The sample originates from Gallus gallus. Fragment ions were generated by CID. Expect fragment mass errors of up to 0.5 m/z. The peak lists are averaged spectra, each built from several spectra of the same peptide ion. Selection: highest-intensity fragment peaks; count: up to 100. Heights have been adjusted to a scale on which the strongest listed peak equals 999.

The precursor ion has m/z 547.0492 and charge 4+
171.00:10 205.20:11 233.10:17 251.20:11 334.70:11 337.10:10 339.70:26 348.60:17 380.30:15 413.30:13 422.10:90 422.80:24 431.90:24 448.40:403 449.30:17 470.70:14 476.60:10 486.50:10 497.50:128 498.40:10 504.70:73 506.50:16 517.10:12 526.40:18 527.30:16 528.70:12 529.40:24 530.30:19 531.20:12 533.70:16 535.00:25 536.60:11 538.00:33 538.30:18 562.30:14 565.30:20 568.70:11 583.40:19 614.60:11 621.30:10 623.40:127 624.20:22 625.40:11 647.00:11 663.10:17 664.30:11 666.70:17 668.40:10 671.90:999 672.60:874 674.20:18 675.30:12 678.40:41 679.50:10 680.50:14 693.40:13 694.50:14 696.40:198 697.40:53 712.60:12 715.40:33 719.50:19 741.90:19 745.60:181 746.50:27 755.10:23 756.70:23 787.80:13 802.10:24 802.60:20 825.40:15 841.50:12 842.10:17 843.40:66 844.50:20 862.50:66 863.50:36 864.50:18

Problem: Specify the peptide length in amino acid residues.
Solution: 20 residues.

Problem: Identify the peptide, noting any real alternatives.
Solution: VAPTITLFPPSKEELNEATK, probability 0.99

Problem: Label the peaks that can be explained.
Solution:
- y12++, 671.90
- y4 or y12+++, 448.40
- b7, 696.40
- y13++, 745.60
- y13+++, 497.50
- y11++, 623.40
- b8++, 422.10
- b7 iso1, 697.40
- b7-H2O, 678.40
- y14++, 802.10
- b7-H2O iso1, 679.50